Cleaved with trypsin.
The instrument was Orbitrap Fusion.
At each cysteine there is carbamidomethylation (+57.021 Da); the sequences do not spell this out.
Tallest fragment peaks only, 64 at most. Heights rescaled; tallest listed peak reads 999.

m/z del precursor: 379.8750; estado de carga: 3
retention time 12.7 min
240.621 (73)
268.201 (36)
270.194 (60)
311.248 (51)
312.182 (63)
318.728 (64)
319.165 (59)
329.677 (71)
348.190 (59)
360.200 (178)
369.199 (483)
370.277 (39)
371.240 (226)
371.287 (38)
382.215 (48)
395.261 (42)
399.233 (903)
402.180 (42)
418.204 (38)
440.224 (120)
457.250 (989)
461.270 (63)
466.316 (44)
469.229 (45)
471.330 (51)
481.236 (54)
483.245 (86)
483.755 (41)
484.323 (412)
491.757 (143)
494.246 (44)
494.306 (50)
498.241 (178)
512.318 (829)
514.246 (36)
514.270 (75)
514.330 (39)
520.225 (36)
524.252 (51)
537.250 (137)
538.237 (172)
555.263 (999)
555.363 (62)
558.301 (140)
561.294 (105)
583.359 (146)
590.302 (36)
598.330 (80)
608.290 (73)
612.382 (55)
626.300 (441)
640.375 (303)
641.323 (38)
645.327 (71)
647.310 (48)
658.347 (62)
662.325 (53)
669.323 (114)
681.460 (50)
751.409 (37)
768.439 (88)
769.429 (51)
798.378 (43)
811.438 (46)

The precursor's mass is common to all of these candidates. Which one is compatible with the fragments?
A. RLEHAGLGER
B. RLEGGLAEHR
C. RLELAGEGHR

RLELAGEGHR, option C. b and y ions matched to peaks: 2 for A, 3 for B and 11 for C.

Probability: 0.99
Peak assignments:
312.182 → y2
369.199 → y3
498.241 → y4
555.263 → y5
626.300 → y6
270.194 → b2
399.233 → b3
512.318 → b4
583.359 → b5
640.375 → b6
769.429 → b7
240.621 → y4-H2O^2+
537.250 → y5-H2O
538.237 → y5-NH3
608.290 → y6-H2O
382.215 → b3-NH3
494.306 → b4-H2O
751.409 → b7-H2O
371.240 → a3
484.323 → a4
555.363 → a5
612.382 → a6
Probable co-eluting peptide: KLKPITPGQR (3+), giving y3 360.200, y4 457.250, y5 558.301, b6 681.460, y7 768.439